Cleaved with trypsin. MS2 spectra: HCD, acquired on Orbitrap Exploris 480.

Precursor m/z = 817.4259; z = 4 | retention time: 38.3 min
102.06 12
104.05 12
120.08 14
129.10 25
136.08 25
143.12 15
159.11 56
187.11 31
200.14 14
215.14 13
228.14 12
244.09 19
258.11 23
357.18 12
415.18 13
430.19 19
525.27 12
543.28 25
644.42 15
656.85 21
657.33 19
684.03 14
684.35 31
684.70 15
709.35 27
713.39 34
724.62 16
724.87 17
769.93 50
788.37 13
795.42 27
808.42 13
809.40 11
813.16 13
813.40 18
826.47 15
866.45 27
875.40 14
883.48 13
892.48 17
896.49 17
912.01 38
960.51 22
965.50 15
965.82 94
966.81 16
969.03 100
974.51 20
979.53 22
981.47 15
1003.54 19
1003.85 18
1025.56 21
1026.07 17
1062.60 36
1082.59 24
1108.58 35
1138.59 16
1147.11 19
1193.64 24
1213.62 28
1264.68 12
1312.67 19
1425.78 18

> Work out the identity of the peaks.
644.42  y6+
896.49  y8+
1025.56  y9+
1213.62  y11+
1312.67  y12+
656.85  y12++
1425.78  y13+
713.39  y13++
769.93  y14++
826.47  y15++
883.48  y16++
912.01  y17++
969.03  y18++
1082.59  y20++
1147.11  y21++
187.11  b2+
430.19  b4+
543.28  b5+
788.37  b7+
875.40  b8+
129.10  y1-H2O+
1108.58  y10-H2O+
960.51  y18-NH3++
1138.59  y21-NH3++
525.27  b5-H2O+
159.11  a2+
813.16  parent-NH3++++
200.14  internal-NL-CO
228.14  internal-NL
244.09  internal-EN
357.18  internal-ENL
102.06  E immonium
104.05  M immonium

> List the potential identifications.
SVENLMNSVENINGNIIIVSTEHDAGKQLK
Confidence: very high, 99%

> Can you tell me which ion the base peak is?
m/z 969.03 is y18++: the last 18 residues (NGNIIIVSTEHDAGKQLK), charge 2+.

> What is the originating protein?
Protein pelota homolog (pelA, Q6M133, Methanococcus maripaludis), residues 305 to 334.